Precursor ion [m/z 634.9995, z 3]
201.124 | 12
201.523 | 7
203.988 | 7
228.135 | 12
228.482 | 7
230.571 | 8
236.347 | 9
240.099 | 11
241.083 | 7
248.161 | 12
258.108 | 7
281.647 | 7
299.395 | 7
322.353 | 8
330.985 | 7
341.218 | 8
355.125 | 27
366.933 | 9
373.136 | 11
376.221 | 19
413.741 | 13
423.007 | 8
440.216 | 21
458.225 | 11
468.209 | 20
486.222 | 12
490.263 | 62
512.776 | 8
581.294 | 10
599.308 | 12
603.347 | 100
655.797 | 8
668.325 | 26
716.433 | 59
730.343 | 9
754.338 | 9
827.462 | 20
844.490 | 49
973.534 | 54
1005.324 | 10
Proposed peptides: {"EENILMSIEQLLNGATK": "near certain, 99%"}
Modified residues: none
Chemical formula: C81H139N21O29S
Precursor mass error: -0.1 ppm
Share of listed intensity explained: 77%
Backbone bonds with an ion: 11 of 16
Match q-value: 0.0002
From protein: Nucleoporin NIC96 (NIC96, P34077)
Measured neutral mass: 1901.977 Da
Residues the ladder does not order: E1-N3, S7-I8, G14-A15, T16-K17
Assigned peaks: 603.35 -> y(6)+ | 490.26 -> y(5)+ | 716.43 -> y(7)+ | 973.53 -> y(9)+ | 844.49 -> y(8)+ | 355.13 -> b(3)-H2O+ | 827.46 -> y(8)-NH3+ | 468.21 -> b(4)-H2O+ | 376.22 -> y(4)+ | 413.74 -> y(8)-H2O++ | 486.22 -> b(4)+ | 248.16 -> y(2)+ | 599.31 -> b(5)+ | 201.12 -> int. SI | 228.14 -> int. NI | 240.10 -> int. EQ-H2O | 458.23 -> a(4)+ | 373.14 -> b(3)+ | 581.29 -> b(5)-H2O+ | 730.34 -> b(6)+ | 341.22 -> int. NIL | 258.11 -> int. EQ | 241.08 -> b(2)-H2O+

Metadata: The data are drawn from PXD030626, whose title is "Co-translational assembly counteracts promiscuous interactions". organism=Saccharomyces cerevisiae. Sample conditions: material: affinity pull-down eluate. Enzyme: trypsin. MS/MS acquired on Orbitrap Fusion Lumos. The software merged each recognised isotope cluster into one peak at charge 1.